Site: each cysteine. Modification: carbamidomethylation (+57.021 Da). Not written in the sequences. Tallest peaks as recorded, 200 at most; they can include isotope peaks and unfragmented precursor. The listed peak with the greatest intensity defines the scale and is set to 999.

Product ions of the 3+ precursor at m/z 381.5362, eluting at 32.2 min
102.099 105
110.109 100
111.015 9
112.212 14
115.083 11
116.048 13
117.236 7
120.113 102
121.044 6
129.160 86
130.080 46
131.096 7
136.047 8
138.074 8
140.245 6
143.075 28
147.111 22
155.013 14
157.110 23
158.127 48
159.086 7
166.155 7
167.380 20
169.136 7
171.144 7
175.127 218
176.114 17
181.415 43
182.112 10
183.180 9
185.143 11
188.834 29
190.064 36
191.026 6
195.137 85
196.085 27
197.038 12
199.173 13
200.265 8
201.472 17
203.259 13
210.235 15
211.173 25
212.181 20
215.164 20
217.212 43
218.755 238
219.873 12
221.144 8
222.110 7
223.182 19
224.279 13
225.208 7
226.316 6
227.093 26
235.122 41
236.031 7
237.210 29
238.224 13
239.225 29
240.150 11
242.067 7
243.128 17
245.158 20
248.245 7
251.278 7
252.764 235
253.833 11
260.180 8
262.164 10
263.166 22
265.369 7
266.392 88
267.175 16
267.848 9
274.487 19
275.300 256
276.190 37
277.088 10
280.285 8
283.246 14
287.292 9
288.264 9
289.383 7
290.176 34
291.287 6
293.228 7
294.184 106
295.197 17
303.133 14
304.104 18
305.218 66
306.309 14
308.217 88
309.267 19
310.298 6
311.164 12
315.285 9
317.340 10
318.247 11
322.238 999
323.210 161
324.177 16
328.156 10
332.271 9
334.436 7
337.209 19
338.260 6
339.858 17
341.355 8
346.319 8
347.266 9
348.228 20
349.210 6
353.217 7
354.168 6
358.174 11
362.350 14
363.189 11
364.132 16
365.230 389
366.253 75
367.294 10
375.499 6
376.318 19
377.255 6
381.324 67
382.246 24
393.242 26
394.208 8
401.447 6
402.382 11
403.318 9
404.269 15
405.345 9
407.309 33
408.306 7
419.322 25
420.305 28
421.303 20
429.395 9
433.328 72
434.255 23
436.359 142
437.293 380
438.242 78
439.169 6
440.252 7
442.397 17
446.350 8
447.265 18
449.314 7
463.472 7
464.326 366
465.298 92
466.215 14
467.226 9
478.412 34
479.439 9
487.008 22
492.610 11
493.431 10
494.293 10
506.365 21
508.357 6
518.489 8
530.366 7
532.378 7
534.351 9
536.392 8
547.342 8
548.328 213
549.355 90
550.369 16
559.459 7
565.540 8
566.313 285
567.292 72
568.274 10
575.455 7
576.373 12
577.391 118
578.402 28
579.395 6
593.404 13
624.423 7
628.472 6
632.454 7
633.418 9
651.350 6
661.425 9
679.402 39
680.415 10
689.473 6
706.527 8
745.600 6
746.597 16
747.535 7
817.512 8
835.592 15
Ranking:
- AVHGVLEDFR - low, 60%
- anything else - low, 40%
Observed mass: 1141.587 Da
Peak assignments: 157.110 -> y1-H2O

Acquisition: Sample details: run type: standard. Ions fragmented via HCD. Source: synthetic peptides.